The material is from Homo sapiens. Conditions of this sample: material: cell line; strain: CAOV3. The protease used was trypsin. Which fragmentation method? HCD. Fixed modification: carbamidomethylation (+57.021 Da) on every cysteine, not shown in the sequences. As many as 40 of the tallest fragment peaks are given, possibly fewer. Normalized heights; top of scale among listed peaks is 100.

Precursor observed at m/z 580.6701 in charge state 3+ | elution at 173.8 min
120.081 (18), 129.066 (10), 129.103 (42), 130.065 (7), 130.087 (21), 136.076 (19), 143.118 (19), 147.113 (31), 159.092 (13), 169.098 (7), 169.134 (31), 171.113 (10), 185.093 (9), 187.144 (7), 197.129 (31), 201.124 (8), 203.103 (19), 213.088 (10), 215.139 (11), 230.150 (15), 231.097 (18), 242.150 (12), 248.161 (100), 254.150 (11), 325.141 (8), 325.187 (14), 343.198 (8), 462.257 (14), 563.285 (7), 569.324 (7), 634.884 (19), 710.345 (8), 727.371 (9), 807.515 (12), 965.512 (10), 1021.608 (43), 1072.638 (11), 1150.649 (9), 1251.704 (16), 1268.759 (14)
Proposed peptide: AGLTEPVLIRLDVDTK
Posterior probability: 0.99
Modifications: none | Mass error: +3.2 ppm | Matched intensity: 45% | Precursor neutral mass: 1738.988 Da | Stretches of unproven order: A1-G2, P6-V7, L8-D12, V13-D14
Peak assignments: y1 (147.113) | y2 (248.161) | y4 (462.257) | y9 (1072.638) | y11 (1268.759) | y11++ (634.884) | b2 (129.066) | b3 (242.150) | b4 (343.198) | y1-H2O (129.103) | y1-NH3 (130.087) | y2-H2O (230.150) | b4-H2O (325.187)